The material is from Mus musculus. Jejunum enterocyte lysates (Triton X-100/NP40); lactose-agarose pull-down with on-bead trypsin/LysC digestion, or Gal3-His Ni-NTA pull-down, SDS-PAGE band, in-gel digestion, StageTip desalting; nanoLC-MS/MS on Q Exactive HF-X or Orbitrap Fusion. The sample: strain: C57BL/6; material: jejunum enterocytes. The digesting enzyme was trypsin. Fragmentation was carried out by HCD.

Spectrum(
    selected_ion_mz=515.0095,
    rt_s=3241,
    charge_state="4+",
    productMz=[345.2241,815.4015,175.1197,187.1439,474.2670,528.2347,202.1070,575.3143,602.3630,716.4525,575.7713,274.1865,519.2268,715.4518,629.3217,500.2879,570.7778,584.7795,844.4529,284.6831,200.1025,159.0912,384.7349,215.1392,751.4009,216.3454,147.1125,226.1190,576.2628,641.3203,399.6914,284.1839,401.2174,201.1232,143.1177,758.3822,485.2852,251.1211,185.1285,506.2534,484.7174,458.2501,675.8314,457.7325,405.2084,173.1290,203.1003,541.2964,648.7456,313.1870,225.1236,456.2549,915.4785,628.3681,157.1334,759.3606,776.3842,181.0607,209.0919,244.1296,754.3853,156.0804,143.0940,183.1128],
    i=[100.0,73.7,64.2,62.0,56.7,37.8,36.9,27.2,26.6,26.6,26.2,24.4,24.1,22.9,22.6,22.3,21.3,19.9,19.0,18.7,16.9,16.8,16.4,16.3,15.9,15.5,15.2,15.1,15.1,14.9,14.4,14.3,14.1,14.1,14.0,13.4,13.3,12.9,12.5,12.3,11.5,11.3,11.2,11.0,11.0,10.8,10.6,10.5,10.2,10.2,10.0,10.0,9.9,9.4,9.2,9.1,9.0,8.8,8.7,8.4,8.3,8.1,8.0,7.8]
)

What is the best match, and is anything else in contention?
DKEEESLHSIISNTEAVR (0.99)

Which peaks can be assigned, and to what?
* 175.1197 = y1 +R
* 274.1865 = y2 +V
* 345.2241 = y3 +A
* 474.2670 = y4 +E
* 575.3143 = y5 +T
* 776.3842 = y7 +SN
* 244.1296 = b2 +DK
* 484.7174 = b8 2+
* 528.2347 = b9 2+ +S
* 584.7795 = b10 2+ +I
* 641.3203 = b11 2+ +I
* 456.2549 = y4-H2O
* 758.3822 = y7-H2O
* 759.3606 = y7-NH3
* 226.1190 = b2-H2O
* 519.2268 = b9-H2O 2+
* 575.7713 = b10-H2O 2+
* 576.2628 = b10-NH3 2+
* 675.8314 = b12-H2O 2+

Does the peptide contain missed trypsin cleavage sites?
1 in total, after K2.